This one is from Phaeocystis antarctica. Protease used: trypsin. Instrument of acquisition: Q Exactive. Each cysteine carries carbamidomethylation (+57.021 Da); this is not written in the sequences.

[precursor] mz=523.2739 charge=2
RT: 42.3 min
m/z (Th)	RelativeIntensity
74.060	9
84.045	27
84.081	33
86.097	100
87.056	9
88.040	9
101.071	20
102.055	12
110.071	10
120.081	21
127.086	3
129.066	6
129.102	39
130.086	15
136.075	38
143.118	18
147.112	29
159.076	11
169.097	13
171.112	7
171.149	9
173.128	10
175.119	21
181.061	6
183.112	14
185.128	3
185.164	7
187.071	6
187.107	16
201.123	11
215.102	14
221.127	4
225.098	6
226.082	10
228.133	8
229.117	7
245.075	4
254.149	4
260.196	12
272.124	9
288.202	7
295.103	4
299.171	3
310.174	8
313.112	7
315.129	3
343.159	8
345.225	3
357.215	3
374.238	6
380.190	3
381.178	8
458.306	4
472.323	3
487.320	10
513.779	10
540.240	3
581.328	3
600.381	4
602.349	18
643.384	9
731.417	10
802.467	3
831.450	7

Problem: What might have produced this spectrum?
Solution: VDGMNALAVR (fairly high, 90%)

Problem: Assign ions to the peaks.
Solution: y1 = 175.119; y3 = 345.225; y4 = 458.306; y6 = 643.384; y8 = 831.450; b2 = 215.102; b3 = 272.124; a2 = 187.107; int NAL = 299.171; L/I immonium = 86.097; N immonium = 87.056; D immonium = 88.040
Likely also present: DAQMQLLAR (2+, m/z 523.27): b2 = 187.071; b3 = 315.129; y4 = 472.323; y5 = 600.381; y6 = 731.417